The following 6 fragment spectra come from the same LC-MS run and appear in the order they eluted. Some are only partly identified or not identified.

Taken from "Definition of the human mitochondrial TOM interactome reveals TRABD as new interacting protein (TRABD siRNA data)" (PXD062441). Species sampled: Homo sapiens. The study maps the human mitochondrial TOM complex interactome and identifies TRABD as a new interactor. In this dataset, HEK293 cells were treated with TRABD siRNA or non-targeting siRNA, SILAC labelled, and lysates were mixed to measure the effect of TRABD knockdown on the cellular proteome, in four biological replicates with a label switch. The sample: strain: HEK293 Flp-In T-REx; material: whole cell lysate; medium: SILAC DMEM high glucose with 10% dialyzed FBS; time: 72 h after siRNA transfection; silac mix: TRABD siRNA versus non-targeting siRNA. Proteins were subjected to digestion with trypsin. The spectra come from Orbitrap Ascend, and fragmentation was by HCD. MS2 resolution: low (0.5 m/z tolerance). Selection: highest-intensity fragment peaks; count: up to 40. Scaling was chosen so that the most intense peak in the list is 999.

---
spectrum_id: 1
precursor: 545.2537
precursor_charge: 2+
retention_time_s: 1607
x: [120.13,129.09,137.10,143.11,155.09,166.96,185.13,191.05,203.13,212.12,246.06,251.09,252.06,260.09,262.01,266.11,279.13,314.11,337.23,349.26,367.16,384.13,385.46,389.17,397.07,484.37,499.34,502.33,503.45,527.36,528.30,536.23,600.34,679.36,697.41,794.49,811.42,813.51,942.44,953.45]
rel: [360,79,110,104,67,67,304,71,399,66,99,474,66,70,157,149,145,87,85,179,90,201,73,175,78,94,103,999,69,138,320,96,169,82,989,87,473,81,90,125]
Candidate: FMNPTDQAR(+10)
Chance of being right: 0.99
Theoretical neutral mass: 1088.4948 Da; Protein: WW domain-binding protein 11 (WBP11, Q9Y2W2); Observed mass: 1088.493 Da; Residues whose order the peaks leave open: Q7-A8
Marked peaks: y1 (185.13) | a2 (251.09) | b2 (279.13) | y6++ (349.26) | y3-NH3 (367.16) | y3 (384.13) | y4 (499.34) | parent-H2O++ (536.23) | y5 (600.34) | y6-H2O (679.36) | y6 (697.41) | y7 (811.42) | y8 (942.44)

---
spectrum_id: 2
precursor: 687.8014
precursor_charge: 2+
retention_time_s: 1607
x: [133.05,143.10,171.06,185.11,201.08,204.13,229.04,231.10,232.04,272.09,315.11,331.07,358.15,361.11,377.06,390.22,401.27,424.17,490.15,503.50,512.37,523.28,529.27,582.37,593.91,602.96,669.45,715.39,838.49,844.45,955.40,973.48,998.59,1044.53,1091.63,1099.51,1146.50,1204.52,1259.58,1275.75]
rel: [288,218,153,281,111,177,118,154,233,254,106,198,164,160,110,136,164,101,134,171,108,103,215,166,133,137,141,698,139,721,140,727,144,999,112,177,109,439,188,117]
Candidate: VAC(cam)AEEWQESR(+10)
Chance of being right: 0.99
Theoretical neutral mass: 1373.5909 Da; Protein: TIP41-like protein (TIPRL, O75663); Observed mass: 1373.588 Da; Residues whose order the peaks leave open: V1-A2
Marked peaks: a2 (143.10) | b2 (171.06) | y1 (185.11) | y2 (272.09) | b3 (331.07) | y5++ (358.15) | y3 (401.27) | y4 (529.27) | y9-H2O++ (593.91) | y9++ (602.96) | y5 (715.39) | y6 (844.45) | y7-H2O (955.40) | y7 (973.48) | y8 (1044.53) | y9 (1204.52)

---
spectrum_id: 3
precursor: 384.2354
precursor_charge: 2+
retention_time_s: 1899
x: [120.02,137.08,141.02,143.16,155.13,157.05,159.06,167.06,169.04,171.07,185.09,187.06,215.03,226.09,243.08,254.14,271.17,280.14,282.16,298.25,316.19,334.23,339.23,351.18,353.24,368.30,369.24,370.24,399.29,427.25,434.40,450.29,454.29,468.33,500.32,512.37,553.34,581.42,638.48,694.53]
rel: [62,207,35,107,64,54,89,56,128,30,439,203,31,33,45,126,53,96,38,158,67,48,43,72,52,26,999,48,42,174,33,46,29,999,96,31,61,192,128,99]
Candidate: EGIVALR(+10)
Chance of being right: 0.99
Theoretical neutral mass: 766.4577 Da; Protein: T-complex protein 1 subunit zeta (CCT6A, P40227); Observed mass: 766.456 Da; Residues whose order the peaks leave open: none
Marked peaks: a2 (159.06) | y1-H2O (167.06) | b2-H2O (169.04) | y1 (185.09) | b2 (187.06) | y2-H2O (280.14) | b3-H2O (282.16) | y2 (298.25) | y3-H2O (351.18) | y3 (369.24) | y3 isotope (370.24) | b4 (399.29) | y4-H2O (450.29) | y4 (468.33) | y5 (581.42) | y6 (638.48)

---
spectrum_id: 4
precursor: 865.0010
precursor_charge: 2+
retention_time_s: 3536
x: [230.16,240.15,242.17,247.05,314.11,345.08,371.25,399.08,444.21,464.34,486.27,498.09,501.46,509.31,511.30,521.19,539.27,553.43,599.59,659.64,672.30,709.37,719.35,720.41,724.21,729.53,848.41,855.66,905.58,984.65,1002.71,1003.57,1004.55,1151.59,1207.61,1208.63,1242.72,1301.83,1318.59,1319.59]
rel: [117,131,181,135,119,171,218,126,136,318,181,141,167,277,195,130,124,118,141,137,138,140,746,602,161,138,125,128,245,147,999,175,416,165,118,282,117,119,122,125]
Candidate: LTGDVLQPPGTSVPIVK(+8)
Chance of being right: 0.80
Observed mass: 1727.987 Da
Marked peaks: y4 (464.34) | b5 (486.27) | b7-H2O (709.37) | y14++ (729.53) | y9 (905.58) | y10-H2O (984.65) | y10 (1002.71) | y10 isotope (1003.57)

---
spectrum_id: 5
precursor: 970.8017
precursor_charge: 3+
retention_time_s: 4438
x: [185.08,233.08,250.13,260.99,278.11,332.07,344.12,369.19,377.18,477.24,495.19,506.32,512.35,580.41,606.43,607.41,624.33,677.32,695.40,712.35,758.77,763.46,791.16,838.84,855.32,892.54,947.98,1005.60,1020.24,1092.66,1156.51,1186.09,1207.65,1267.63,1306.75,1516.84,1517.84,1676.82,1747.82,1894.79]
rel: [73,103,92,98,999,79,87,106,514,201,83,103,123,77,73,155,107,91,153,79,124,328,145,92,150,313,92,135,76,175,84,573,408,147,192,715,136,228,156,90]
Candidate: YNVYPTYDFAC(cam)PIVDSIEGVTHALR(+10)
Chance of being right: 0.99
Theoretical neutral mass: 2909.3933 Da; Protein: Bifunctional glutamate/proline--tRNA ligase (EPRS1, P07814); Observed mass: 2909.383 Da; Residues whose order the peaks leave open: Y1-N2, P5-D8, P12-I13, G19-V20, A23-R25
Marked peaks: a2 (250.13) | b2 (278.11) | y3 (369.19) | b3 (377.18) | y4 (506.32) | a4 (512.35) | y5 (607.41) | y20+++ or y14++ (758.77) | y7 (763.46) | y21+++ (791.16) | y15++ (838.84) | y8 (892.54) | y17++ (947.98) | y9 (1005.60) | y10 (1092.66) | y21++ (1186.09) | y11 (1207.65) | y22++ (1267.63) | y12 (1306.75) | y14 (1516.84) | y14 isotope (1517.84) | y15 (1676.82) | y16 (1747.82)

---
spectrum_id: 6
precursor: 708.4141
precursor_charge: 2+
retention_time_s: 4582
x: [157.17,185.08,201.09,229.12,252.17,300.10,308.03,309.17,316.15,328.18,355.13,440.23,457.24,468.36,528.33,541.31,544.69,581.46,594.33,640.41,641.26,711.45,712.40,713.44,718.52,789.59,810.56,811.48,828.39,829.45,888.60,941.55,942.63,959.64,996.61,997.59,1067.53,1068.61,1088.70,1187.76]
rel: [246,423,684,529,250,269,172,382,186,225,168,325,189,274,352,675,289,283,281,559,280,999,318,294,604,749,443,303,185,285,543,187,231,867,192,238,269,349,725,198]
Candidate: DLVEAVAHILGIR(+10)
Chance of being right: 0.99
Theoretical neutral mass: 1414.8172 Da; Protein: Fatty acid synthase (FASN, P49327); Observed mass: 1414.814 Da; Residues whose order the peaks leave open: D1-L2, G11-I12
Marked peaks: y1 (185.08) | a2 (201.09) | b2 (229.12) | a3 (300.10) | b3 (328.18) | y3 (355.13) | b4 (457.24) | y4 (468.36) | b5 (528.33) | y5 (581.46) | y11++ (594.33) | y6 (718.52) | y7 (789.59) | y8 (888.60) | y9-NH3 (942.63) | y9 (959.64) | y10 (1088.70) | y11 (1187.76)